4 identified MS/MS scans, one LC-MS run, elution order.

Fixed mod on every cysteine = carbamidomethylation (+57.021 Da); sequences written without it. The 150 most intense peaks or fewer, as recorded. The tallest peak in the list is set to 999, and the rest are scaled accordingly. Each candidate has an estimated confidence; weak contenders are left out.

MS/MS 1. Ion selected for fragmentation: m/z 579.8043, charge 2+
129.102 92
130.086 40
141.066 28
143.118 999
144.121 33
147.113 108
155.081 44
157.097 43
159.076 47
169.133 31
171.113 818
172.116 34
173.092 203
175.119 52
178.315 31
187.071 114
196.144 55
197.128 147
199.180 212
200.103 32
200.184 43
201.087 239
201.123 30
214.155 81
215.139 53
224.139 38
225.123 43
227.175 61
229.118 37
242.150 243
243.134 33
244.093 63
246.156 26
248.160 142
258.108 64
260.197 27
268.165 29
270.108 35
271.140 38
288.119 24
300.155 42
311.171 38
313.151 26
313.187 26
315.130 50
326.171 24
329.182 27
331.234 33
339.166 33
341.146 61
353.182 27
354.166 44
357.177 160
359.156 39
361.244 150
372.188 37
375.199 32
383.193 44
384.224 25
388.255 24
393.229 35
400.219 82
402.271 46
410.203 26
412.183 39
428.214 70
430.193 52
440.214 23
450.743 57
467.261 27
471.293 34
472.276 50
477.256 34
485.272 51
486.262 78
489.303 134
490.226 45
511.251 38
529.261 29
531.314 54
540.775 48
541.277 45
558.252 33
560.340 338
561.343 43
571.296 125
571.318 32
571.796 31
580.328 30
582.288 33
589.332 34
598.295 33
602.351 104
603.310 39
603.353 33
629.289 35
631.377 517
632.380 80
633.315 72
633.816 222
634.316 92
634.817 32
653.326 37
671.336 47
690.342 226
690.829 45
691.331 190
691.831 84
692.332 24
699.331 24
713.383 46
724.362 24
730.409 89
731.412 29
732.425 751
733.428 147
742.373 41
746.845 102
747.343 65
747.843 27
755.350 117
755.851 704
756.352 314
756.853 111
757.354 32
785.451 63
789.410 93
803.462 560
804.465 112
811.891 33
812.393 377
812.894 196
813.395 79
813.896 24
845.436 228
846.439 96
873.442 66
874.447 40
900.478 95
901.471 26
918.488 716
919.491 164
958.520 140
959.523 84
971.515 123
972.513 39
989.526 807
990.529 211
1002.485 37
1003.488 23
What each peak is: 147.11 -> y1, 260.20 -> y2, 331.23 -> y3, 402.27 -> y4, 531.31 -> y5, 602.35 -> y6, 730.41 -> y7, 845.44 -> y8, 958.52 -> y9, 201.09 -> b2, 129.10 -> y1-18, 130.09 -> y1-17, 713.38 -> y7-17, 173.09 -> a2, 571.30 -> p-17(2+), 571.80 -> p-17(2+) isotope, 603.35 -> y6 isotope, 731.41 -> y7 isotope, 846.44 -> y8 isotope, 959.52 -> y9 isotope
Ranked matches: {"AELDQAEAALK": "90%"}
Further peaks fit a co-eluting peptide: GLADATAAQLTK (2+, m/z 580.32): 171.11 -> b2, 242.15 -> b3, 248.16 -> y2, 357.18 -> b4, 361.24 -> y3, 428.21 -> b5, 489.30 -> y4, 529.26 -> b6, 560.34 -> y5, 631.38 -> y6, 671.34 -> b8, 732.43 -> y7, 803.46 -> y8, 918.49 -> y9, 989.53 -> y10

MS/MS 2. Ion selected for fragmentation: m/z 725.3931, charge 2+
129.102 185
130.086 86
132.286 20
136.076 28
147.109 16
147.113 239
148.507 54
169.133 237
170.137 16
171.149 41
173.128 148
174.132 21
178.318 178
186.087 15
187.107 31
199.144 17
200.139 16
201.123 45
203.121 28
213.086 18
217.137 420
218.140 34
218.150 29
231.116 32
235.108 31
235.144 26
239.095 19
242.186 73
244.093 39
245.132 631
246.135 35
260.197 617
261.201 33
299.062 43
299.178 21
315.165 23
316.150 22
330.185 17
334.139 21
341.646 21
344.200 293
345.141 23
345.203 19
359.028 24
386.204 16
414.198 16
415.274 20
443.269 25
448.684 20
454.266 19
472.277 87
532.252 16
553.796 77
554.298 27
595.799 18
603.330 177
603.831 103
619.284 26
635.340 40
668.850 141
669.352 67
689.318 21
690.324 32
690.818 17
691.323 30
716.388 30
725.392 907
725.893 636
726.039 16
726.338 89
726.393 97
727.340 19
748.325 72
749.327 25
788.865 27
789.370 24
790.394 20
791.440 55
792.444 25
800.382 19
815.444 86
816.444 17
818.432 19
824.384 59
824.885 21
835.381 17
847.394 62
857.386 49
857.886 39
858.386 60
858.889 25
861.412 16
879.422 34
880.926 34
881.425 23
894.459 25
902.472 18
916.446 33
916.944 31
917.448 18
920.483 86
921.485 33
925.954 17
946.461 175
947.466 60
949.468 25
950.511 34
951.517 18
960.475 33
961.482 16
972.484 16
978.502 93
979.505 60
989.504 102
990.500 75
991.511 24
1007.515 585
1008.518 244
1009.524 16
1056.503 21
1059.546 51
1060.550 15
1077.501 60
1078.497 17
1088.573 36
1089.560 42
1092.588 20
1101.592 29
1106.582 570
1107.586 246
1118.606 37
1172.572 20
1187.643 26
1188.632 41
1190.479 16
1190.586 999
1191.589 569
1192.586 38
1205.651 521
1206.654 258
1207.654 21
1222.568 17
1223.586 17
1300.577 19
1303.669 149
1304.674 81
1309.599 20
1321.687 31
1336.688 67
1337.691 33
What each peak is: 147.11 -> y1, 260.20 -> y2, 472.28 -> y4, 635.34 -> y5, 791.44 -> y6, 920.48 -> y7, 1007.52 -> y8, 1106.58 -> y9, 553.80 -> y9(2+), 1205.65 -> y10, 603.33 -> y10(2+), 1336.69 -> y11, 668.85 -> y11(2+), 245.13 -> b2, 344.20 -> b3, 443.27 -> b4, 815.44 -> b7, 978.50 -> b8, 1190.59 -> b10, 595.80 -> b10(2+), 1303.67 -> b11, 129.10 -> y1-18, 130.09 -> y1-17, 242.19 -> y2-18, 454.27 -> y4-18, 902.47 -> y7-18, 989.50 -> y8-18, 1088.57 -> y9-18, 1089.56 -> y9-17, 1187.64 -> y10-18, 1188.63 -> y10-17, 1172.57 -> b10-18, 217.14 -> a2, 415.27 -> a4, 950.51 -> a8, 716.39 -> p-18(2+), 725.39 -> p(2+), 171.15 -> internal-VV-28, 187.11 -> internal-VS, 199.14 -> internal-VV, 203.12 -> internal-MV-28, 213.09 -> internal-PD, 231.12 -> internal-MV, 316.15 -> internal-VSE, 330.19 -> internal-MVV, 532.25 -> internal-RYPD, 136.08 -> Y immonium, 218.14 -> a2 isotope, 246.14 -> b2 isotope, 261.20 -> y2 isotope, 345.20 -> b3 isotope, 554.30 -> y9(2+) isotope, 603.83 -> y10(2+) isotope, 669.35 -> y11(2+) isotope, 725.89 -> p(2+) isotope, 726.39 -> p(2+) 2nd isotope, 792.44 -> y6 isotope, 816.44 -> b7 isotope, 921.49 -> y7 isotope, 951.52 -> a8 isotope, 979.51 -> b8 isotope, 990.50 -> y8-18 isotope, 991.51 -> y8-18 2nd isotope, 1008.52 -> y8 isotope, 1009.52 -> y8 2nd isotope, 1107.59 -> y9 isotope, 1191.59 -> b10 isotope, 1192.59 -> b10 2nd isotope, 1206.65 -> y10 isotope, 1207.65 -> y10 2nd isotope, 1304.67 -> b11 isotope, 1337.69 -> y11 isotope
Ranked matches: {"LMVVSERYPDLK": "99%"}

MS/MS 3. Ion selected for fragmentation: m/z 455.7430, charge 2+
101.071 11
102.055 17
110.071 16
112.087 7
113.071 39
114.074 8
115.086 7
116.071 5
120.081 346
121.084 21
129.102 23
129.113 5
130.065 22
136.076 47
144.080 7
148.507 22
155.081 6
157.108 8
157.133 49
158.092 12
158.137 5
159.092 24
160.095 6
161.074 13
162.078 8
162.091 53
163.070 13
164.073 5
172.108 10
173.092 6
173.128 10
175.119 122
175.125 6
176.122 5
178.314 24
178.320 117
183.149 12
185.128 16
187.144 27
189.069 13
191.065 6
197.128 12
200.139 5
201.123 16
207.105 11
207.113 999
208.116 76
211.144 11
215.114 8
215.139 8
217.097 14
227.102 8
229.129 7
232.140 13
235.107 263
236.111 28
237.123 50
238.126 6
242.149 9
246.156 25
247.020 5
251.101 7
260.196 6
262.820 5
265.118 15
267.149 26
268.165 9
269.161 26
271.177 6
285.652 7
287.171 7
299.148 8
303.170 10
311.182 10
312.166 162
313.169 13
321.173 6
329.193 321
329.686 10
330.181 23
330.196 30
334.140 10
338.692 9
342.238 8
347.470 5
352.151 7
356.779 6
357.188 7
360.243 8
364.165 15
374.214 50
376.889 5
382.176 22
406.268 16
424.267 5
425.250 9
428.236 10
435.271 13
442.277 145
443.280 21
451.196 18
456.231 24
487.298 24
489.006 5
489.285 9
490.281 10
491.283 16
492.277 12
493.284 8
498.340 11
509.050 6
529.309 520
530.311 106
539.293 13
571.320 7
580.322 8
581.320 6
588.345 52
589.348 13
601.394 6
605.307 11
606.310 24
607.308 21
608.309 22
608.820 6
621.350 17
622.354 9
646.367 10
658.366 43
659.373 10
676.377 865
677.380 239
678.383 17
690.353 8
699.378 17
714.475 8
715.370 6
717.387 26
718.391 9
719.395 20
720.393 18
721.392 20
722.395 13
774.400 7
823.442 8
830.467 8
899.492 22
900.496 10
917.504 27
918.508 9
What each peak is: 175.12 -> y1, 232.14 -> y2, 329.19 -> y3, 442.28 -> y4, 529.31 -> y5, 676.38 -> y6, 338.69 -> y6(2+), 823.44 -> y7, 235.11 -> b2, 382.18 -> b3, 157.11 -> y1-18, 158.09 -> y1-17, 215.11 -> y2-17, 311.18 -> y3-18, 312.17 -> y3-17, 424.27 -> y4-18, 425.25 -> y4-17, 658.37 -> y6-18, 329.69 -> y6-18(2+), 330.18 -> y6-17(2+), 217.10 -> b2-18, 364.17 -> b3-18, 451.20 -> b4-18, 207.11 -> a2, 155.08 -> internal-PG, 173.13 -> internal-SL-28, 183.15 -> internal-LP-28, 201.12 -> internal-SL, 211.14 -> internal-LP, 268.17 -> internal-LPG, 112.09 -> R-17 immonium, 120.08 -> F immonium, 129.11 -> R immonium, 121.08 -> F immonium isotope, 176.12 -> y1 isotope, 208.12 -> a2 isotope, 236.11 -> b2 isotope, 313.17 -> y3-17 isotope, 330.20 -> y3 isotope, 443.28 -> y4 isotope, 530.31 -> y5 isotope, 659.37 -> y6-18 isotope, 677.38 -> y6 isotope, 678.38 -> y6 2nd isotope
Ranked matches: {"SFFSLPGR": "99%"}

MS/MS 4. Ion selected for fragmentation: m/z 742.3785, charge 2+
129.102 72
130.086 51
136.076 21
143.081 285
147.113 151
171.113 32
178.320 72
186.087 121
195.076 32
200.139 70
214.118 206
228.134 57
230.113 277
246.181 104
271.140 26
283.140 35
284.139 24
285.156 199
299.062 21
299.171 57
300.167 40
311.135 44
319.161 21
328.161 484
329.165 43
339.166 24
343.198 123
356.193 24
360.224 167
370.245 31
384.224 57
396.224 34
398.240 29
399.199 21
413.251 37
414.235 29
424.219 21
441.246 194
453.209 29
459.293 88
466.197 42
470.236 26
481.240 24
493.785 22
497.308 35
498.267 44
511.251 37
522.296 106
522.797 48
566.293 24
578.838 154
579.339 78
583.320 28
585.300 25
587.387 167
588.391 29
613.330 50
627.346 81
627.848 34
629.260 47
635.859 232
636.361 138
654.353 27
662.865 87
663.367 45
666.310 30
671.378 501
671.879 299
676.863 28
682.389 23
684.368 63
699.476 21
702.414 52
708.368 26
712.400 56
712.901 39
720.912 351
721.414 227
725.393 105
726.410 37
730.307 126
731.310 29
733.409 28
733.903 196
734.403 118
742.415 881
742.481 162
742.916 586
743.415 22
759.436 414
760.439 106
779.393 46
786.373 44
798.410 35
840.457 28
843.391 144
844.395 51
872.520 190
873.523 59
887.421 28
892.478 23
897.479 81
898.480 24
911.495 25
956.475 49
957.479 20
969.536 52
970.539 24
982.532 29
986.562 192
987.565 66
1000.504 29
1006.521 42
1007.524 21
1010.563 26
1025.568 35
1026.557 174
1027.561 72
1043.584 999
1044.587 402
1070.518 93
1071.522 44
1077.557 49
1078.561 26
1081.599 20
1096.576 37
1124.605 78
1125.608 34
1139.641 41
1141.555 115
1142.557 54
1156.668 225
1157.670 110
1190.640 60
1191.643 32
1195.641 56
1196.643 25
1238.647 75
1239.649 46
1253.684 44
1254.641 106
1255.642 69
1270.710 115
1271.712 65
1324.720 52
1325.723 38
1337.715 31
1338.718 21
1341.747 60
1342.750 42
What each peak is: 147.11 -> y1, 319.16 -> y3, 466.20 -> y4, 629.26 -> y5, 730.31 -> y6, 843.39 -> y7, 956.48 -> y8, 1070.52 -> y9, 1141.56 -> y10, 1254.64 -> y11, 230.11 -> b2, 343.20 -> b3, 414.24 -> b4, 129.10 -> y1-18, 130.09 -> y1-17, 666.31 -> y6-64, 779.39 -> y7-64, 892.48 -> y8-64, 1006.52 -> y9-64, 1077.56 -> y10-64, 1190.64 -> y11-64, 396.22 -> b4-18, 511.25 -> b5-17, 136.08 -> Y immonium, 731.31 -> y6 isotope, 844.40 -> y7 isotope, 957.48 -> y8 isotope, 1007.52 -> y9-64 isotope, 1071.52 -> y9 isotope, 1078.56 -> y10-64 isotope, 1142.56 -> y10 isotope, 1191.64 -> y11-64 isotope, 1255.64 -> y11 isotope
Ranked matches: {"TQLANLLTYM(+15.99)DGK": "90%"}

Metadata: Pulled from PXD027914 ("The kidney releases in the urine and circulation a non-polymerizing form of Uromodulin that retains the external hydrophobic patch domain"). Conditions of this sample: organism: Homo sapiens; method: Orbitrap Fusion Lumos, trypsin digest, EThcD. The digesting enzyme was trypsin. The experiment used HCD for fragmentation.